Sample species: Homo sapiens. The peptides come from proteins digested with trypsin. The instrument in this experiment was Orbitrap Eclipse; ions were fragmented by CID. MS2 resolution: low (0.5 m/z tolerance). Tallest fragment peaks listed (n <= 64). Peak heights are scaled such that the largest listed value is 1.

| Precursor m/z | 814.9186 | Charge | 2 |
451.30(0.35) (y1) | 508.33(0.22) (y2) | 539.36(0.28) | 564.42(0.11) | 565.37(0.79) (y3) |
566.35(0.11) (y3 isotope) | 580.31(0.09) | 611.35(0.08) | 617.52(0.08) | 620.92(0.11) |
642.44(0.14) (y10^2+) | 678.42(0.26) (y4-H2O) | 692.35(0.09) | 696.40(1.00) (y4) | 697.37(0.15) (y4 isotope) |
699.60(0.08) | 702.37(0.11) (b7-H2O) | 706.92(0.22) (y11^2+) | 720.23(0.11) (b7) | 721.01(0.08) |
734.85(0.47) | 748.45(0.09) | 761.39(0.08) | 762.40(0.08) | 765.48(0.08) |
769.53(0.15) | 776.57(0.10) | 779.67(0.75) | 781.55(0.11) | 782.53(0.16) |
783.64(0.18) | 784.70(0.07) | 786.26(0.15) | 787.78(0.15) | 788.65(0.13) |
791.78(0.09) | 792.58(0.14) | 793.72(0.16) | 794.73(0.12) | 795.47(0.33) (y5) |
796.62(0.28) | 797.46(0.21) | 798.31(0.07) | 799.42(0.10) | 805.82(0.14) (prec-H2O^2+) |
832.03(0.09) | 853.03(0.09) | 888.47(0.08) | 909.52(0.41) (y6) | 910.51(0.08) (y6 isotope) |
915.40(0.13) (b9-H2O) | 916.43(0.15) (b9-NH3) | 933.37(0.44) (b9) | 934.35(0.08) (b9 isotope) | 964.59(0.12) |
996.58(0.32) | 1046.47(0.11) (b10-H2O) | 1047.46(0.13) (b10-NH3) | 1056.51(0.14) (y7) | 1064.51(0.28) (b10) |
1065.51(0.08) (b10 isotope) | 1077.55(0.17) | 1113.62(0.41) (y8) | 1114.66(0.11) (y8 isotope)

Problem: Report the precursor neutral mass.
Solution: 1627.823 Da, from (m/z − 1.00728) × 2.

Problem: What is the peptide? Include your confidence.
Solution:
- TDEGLGFNVMGGK(tmtpro) (99%)

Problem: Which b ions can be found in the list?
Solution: b7, b9 and b10.

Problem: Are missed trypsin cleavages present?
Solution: No site was missed.

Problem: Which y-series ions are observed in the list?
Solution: y1, y2, y3, y4, y5, y6, y7, y8, y10 and y11.